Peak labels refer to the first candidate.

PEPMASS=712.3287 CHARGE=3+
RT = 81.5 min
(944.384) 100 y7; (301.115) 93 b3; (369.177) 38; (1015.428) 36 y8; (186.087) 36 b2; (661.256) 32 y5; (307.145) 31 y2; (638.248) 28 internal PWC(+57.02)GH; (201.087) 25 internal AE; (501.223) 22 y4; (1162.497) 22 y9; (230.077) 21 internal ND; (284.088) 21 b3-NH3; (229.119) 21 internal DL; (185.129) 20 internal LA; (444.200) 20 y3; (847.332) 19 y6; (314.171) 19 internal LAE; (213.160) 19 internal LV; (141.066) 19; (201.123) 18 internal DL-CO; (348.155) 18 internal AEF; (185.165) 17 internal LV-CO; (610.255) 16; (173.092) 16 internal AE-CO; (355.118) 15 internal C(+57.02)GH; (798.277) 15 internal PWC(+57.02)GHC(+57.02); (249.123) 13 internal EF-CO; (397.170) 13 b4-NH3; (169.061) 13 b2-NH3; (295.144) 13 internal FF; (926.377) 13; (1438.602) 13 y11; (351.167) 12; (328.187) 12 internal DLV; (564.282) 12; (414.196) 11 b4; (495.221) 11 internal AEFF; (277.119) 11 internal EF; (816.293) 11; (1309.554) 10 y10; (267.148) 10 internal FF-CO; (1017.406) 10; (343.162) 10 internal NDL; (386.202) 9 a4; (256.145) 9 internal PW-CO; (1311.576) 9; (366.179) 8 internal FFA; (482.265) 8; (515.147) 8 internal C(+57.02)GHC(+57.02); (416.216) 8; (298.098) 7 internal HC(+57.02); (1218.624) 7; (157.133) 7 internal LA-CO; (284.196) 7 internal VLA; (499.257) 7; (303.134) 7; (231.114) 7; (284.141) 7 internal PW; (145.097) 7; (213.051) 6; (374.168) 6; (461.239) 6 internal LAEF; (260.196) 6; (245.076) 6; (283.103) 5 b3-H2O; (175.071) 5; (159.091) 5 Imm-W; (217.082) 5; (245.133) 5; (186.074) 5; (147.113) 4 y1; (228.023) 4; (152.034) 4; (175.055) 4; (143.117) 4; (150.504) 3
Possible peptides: {"ANDLVLAEFFAPWC(+57.02)GHC(+57.02)K": 0.90}
Theoretical neutral mass: 2133.9765 Da
Precursor error: -5.7 ppm
Share of listed intensity explained: 78%
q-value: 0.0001
Precursor neutral mass: 2133.964 Da
Residues whose order the peaks leave open: A1-N2, V5-A7

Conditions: Species of origin: Madurella mycetomatis. Proteolysis was carried out with trypsin. Fragmentation by HCD; spectra measured on Q Exactive.